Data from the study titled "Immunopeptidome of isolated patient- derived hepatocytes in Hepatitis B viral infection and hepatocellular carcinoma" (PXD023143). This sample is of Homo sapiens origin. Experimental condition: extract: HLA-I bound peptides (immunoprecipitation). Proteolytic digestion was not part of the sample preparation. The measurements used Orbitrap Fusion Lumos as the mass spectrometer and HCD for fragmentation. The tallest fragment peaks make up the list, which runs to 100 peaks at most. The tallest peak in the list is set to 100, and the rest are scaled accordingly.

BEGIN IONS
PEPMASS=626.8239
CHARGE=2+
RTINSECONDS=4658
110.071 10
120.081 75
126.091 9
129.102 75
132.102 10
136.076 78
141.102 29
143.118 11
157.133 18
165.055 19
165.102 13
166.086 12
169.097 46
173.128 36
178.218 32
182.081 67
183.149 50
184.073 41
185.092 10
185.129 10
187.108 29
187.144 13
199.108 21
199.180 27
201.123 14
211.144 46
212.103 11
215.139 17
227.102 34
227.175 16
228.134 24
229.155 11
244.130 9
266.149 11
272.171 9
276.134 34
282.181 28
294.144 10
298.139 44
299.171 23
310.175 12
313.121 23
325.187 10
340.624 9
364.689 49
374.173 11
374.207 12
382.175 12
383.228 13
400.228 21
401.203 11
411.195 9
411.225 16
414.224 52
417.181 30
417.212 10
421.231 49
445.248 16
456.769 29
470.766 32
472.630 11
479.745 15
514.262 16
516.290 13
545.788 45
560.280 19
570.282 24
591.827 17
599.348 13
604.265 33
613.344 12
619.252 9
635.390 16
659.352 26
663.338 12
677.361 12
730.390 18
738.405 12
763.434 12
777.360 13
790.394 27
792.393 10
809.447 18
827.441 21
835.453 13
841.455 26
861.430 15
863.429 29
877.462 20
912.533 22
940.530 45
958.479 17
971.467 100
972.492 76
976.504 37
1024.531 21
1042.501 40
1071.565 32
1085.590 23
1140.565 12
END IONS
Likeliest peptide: LPAPPHIDVMY
Est. probability: 0.99
PTMs: none
Chemical formula: C59H89N13O15S
Calculated monoisotopic mass: 1251.6322 Da
Share of listed intensity explained: 31%
Taxon: Homo sapiens
Observed mass: 1251.633 Da
Ions assigned:
182.08 y1
313.12 y2
777.36 y6
971.47 y8
1042.50 y9
570.28 y10²⁺
211.14 b2
282.18 b3
613.34 b6
841.46 b8
421.23 b8²⁺
940.53 b9
470.77 b9²⁺
1071.57 b10
183.15 a2
912.53 a9
266.15 internal-PAP
560.28 internal-PPHID
659.35 internal-PPHIDV
110.07 immonium H
136.08 immonium Y